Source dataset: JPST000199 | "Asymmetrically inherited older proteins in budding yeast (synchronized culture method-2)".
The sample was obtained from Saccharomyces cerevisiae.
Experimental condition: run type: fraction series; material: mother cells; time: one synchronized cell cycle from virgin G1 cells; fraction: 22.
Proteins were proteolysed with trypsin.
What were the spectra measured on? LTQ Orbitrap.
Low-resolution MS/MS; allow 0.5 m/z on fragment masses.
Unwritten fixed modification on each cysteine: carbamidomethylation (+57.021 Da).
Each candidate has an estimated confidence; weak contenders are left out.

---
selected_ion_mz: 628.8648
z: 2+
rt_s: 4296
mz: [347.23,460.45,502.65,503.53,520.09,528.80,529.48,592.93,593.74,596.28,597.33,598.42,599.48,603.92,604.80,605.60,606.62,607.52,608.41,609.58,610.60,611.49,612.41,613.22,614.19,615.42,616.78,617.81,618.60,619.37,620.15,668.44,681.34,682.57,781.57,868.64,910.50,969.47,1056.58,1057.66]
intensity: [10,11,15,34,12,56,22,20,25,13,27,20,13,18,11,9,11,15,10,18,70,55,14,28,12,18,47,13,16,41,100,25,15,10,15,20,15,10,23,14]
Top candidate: SLSTSLAHLSIK (prob. 0.99)
Chemical formula: C55H97N15O18 | Calculated monoisotopic mass: 1255.7136 Da | Explained intensity: 35% | Cleavages seen: 7 of 11 | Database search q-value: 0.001 | Stretches of unproven order: S1-L2, S3-T4, S10-K12
Peak annotations:
* 620.15 = parent-H2O++
* 528.80 = y10++
* 597.33 = y5
* 668.44 = y6
* 1056.58 = y10
* 868.64 = y8
* 781.57 = y7
* 910.50 = b9
* 1057.66 = y10 13C
* 460.45 = y4
* 347.23 = y3
* 969.47 = y9 or a10